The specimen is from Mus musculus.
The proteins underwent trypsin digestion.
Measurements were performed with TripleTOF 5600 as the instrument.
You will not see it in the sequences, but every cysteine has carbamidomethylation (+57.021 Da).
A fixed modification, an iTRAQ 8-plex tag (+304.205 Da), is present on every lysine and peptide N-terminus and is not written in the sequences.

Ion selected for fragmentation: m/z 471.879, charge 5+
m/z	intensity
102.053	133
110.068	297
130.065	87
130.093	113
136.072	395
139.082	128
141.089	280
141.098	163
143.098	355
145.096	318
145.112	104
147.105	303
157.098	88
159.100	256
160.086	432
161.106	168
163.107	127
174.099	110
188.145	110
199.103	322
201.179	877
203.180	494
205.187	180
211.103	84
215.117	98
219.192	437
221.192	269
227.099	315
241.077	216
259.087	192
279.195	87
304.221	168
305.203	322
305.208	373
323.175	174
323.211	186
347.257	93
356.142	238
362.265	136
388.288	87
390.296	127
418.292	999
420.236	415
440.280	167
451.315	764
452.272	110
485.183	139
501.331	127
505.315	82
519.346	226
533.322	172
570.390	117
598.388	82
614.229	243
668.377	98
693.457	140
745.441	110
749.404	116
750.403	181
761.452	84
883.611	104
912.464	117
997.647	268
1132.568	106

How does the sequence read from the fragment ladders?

Since the precursor at m/z 471.879 has charge 5+, its neutral mass is 2354.359 Da.

y series, C-terminal end first, starting from the mass of water plus a proton (19.018):
y1 451.315: +432.297 = K(+304.21)
y2 883.611: +432.296 = K(+304.21)
y3 997.647: +114.036 = N
Beyond the last y ion, up to the whole peptide (MH+): 1357.72 = an unread stretch

b series | from N-terminus | start H+ (1.007):
b1 418.292: +417.285 = L/I with the terminal +304.21
b2 519.346: +101.054 = T
b4 745.441: +226.095 = a mass that would fit E + P
b 1132.568: +387.127 = an unread stretch

The complement of y 997.647 lies 226.16 from b 1132.568: a gap consistent with L/I + L/I

Partial sequence: LT<gap 226.095><gap 387.127><gap 226.16>NKK. L = Leu or Ile.

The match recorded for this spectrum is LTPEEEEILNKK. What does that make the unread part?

- PE: calculated 226.095, observed 226.095
- EEE: calculated 387.128, observed 387.127
- IL: calculated 226.168, observed 226.16
Its calculated mass is 2354.383 Da, and the precursor gives 2354.359.

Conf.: near certain
What each peak is:
102.053	Imm-E
305.208	whole tag
356.142	int PEE
390.296	a1
418.292	b1
451.315	y1
485.183	int PEEE
501.331	b2-18
519.346	b2
598.388	b3-18
614.229	int PEEEE
745.441	b4
883.611	y2
997.647	y3
1132.568	b7